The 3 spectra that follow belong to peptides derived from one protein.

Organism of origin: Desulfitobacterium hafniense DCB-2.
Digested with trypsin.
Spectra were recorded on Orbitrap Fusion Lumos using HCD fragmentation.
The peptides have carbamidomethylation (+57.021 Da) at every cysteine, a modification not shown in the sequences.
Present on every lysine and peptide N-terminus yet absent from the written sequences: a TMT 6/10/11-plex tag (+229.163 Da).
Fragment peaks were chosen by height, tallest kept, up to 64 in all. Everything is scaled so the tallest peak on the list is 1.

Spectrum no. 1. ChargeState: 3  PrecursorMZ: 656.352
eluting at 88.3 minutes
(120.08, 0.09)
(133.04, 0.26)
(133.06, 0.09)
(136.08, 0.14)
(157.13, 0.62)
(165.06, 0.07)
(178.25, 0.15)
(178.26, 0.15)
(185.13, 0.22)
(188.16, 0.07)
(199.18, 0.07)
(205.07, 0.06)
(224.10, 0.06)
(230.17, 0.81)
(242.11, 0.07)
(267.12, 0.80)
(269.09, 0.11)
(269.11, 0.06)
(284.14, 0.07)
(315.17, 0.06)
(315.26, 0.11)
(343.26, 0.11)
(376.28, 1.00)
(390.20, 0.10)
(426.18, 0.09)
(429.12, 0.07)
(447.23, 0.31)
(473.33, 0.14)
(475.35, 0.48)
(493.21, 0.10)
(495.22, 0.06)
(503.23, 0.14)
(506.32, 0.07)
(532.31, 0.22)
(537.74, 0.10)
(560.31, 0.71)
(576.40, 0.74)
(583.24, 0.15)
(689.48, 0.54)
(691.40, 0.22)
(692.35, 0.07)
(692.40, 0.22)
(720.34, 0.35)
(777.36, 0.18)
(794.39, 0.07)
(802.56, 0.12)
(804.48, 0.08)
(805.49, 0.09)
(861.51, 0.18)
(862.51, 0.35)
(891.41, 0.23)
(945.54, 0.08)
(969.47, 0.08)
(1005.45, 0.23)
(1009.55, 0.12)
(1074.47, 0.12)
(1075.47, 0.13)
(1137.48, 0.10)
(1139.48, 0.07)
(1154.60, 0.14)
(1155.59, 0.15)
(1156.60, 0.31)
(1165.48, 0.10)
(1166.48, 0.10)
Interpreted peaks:
* 133.04 = imm C(cam)
* 230.17 = intact tag
* 376.28 = y1+
* 390.20 = b1+
* 447.23 = b2+
* 475.35 = y2+
* 532.31 = a3+
* 560.31 = b3+
* 576.40 = y3+
* 689.48 = y4+
* 692.35 = a4+
* 720.34 = b4+
* 777.36 = b5+
* 802.56 = y5+
* 891.41 = b6+
* 1005.45 = b7+
* 1137.48 = a8+
* 1165.48 = b8+
* 1166.48 = b8+ isotope
Best candidate: CGLCGNNCLLTVK, 0.99

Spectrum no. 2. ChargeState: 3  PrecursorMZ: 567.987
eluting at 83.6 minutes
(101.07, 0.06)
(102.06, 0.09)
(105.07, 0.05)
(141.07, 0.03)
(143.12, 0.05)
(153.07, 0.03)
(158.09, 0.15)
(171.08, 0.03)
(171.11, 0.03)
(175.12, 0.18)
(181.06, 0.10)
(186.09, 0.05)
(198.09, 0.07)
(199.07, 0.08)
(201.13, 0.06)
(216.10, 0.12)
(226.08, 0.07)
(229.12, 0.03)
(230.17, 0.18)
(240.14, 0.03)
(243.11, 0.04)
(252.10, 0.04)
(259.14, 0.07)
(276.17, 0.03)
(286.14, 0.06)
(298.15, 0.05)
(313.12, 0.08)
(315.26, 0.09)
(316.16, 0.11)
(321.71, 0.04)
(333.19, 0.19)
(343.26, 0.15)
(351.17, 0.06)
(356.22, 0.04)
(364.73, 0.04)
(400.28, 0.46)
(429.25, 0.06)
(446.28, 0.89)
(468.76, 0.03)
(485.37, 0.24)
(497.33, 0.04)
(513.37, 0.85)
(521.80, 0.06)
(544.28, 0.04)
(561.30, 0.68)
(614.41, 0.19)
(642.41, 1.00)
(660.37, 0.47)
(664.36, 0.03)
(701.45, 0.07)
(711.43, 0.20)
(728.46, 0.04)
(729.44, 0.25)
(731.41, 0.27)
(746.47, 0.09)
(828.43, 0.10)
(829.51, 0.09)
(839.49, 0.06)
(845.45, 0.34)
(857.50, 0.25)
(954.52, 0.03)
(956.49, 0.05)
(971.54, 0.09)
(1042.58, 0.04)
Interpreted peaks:
* 101.07 = imm Q
* 102.06 = imm E
* 143.12 = int. GL-CO
* 158.09 = y1-NH3+
* 171.11 = int. GL
* 175.12 = y1+
* 186.09 = int. NA
* 198.09 = int. SQ-H2O
* 201.13 = int. DL-CO
* 216.10 = int. SQ
* 229.12 = int. DL
* 230.17 = intact tag
* 243.11 = int. QN
* 259.14 = y2-NH3+
* 276.17 = y2+
* 286.14 = int. AVD
* 315.26 = a1+
* 316.16 = y3-NH3+
* 333.19 = y3+
* 343.26 = b1+
* 400.28 = b2+
* 429.25 = y4-NH3+
* 446.28 = y4+
* 485.37 = a3+
* 513.37 = b3+
* 544.28 = y5-NH3+
* 561.30 = y5+
* 614.41 = a4+
* 642.41 = b4+
* 660.37 = y6+
* 701.45 = a5+
* 711.43 = b5-H2O+
* 729.44 = b5+
* 731.41 = y7+
* 828.43 = y8-NH3+
* 829.51 = a6+
* 839.49 = b6-H2O+
* 845.45 = y8+
* 857.50 = b6+
* 954.52 = b7-NH3+
* 956.49 = y9-NH3+
* 971.54 = b7+
* 1042.58 = b8+
Best candidate: IGLESQNAVDLGTR, 0.99

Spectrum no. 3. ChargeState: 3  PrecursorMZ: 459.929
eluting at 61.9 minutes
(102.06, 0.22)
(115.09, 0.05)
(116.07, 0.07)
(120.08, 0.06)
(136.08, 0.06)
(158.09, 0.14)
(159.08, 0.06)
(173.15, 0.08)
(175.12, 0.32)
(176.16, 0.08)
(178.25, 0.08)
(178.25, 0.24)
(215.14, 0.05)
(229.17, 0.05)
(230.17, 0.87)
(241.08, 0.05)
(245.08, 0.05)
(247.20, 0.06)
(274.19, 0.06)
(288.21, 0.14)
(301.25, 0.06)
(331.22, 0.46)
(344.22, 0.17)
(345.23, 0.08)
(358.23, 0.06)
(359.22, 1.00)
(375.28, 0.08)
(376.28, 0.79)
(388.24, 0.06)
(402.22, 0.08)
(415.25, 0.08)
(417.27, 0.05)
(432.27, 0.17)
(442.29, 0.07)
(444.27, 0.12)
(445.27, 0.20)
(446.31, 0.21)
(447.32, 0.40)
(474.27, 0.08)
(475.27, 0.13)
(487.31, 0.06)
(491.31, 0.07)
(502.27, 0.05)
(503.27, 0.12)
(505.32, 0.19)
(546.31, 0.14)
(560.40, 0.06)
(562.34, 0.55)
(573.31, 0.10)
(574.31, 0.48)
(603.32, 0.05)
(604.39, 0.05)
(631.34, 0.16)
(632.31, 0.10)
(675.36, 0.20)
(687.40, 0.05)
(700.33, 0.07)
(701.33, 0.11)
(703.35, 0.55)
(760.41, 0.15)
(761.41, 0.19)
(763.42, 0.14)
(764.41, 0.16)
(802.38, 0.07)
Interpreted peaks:
* 102.06 = imm E
* 230.17 = intact tag
* 344.22 = b1+
* 376.28 = y1+
* 417.27 = a2+
* 445.27 = b2+
* 487.31 = y2-H2O+
* 505.32 = y2+
* 546.31 = a3+
* 562.34 = y3+
* 574.31 = b3+
* 675.36 = a4+
* 703.35 = b4+
Best candidate: NTEELGEK, 0.99

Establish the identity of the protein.
CoA-substrate-specific enzyme activase (Dhaf_2933, B8FYN3).

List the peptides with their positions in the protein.
IGLESQNAVDLGTR (470-483), NTEELGEK (526-533), CGLCGNNCLLTVK (606-618).

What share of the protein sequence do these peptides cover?
35/1415 residues (2%).